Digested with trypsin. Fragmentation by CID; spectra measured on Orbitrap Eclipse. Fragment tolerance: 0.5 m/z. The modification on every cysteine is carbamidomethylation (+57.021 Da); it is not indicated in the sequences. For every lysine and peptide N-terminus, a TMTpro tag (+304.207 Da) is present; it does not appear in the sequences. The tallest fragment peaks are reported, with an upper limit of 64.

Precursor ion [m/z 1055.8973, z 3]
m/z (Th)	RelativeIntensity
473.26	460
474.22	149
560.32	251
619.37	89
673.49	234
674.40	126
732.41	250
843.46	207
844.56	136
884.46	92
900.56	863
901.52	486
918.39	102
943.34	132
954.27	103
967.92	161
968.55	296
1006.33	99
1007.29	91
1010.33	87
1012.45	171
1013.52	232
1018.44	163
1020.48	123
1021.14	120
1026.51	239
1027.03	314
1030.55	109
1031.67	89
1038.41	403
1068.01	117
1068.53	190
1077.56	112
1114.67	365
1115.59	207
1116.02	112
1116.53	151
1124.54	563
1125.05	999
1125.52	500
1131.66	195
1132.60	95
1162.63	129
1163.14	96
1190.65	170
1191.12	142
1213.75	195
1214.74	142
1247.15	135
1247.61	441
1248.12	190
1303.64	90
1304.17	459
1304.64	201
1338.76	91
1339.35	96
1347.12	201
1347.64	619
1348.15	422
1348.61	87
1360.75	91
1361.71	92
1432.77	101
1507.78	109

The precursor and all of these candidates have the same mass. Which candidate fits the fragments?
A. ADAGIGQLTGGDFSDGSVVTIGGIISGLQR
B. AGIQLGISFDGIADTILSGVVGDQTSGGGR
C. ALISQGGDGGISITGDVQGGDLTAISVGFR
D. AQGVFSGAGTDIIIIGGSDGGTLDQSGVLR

A (ADAGIGQLTGGDFSDGSVVTIGGIISGLQR).

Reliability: confident
Fragment matches:
473.26,y4
474.22,y4 isotope
560.32,y5
619.37,b4
673.49,y6
674.40,y6 isotope
732.41,b5
843.46,y8
844.56,y8 isotope
900.56,y9
901.52,y9 isotope
1013.52,y10 or b8-17
1026.51,b19^2+
1030.55,b8
1031.67,b8 isotope
1114.67,y11
1115.59,y11 isotope
1124.54,b21-18^2+
1125.05,y23^2+
1131.66,b9
1132.60,b9 isotope
1190.65,b23^2+
1213.75,y12
1214.74,y12 isotope
1247.61,b24^2+
1304.17,b25^2+
1347.64,b26^2+
1360.75,b12
1361.71,b12 isotope
1507.78,b13